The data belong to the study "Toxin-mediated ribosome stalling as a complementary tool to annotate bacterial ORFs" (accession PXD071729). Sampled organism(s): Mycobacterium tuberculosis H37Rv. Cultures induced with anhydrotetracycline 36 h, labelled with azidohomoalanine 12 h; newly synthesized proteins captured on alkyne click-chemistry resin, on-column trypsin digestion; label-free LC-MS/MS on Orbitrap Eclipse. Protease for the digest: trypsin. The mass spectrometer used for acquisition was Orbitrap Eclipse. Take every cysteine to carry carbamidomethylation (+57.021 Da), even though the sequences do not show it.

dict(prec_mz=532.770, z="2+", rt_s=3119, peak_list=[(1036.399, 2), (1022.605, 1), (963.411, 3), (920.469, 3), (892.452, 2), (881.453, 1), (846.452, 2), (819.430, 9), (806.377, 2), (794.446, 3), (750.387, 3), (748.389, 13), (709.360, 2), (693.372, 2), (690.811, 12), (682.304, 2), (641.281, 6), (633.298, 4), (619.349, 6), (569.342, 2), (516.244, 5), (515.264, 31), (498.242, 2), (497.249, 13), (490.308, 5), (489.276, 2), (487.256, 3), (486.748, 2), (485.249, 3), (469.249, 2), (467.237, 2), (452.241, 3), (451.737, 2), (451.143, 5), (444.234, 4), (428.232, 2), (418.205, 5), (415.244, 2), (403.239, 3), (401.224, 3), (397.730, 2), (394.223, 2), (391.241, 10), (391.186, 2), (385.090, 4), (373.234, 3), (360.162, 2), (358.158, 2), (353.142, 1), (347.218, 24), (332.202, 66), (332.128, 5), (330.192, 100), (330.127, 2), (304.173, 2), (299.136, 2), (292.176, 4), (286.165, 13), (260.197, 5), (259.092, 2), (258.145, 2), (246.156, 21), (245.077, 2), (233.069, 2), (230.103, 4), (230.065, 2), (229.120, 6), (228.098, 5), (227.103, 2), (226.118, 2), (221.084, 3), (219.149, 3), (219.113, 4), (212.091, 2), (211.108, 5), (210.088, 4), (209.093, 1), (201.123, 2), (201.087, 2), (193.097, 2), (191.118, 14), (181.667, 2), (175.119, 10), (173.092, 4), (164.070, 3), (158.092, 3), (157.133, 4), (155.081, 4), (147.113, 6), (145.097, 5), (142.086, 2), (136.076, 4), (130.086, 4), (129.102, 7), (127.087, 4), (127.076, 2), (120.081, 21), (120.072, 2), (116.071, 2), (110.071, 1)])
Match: GSTAEEVMLK, 90%
PTMs: none; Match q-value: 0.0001; Protein's organism: Mycobacterium tuberculosis; Stretches of unproven order: G1-S2
Fragment matches:
y1-H2O+ 129.10
y1-NH3+ 130.09
y1+ 147.11
b3-H2O+ 228.10
y2+ 260.20
b4-H2O+ 299.14
y3+ 391.24
y8-H2O++ 451.74
y4+ 490.31
y5+ 619.35
y6+ 748.39
y7+ 819.43
y8+ 920.47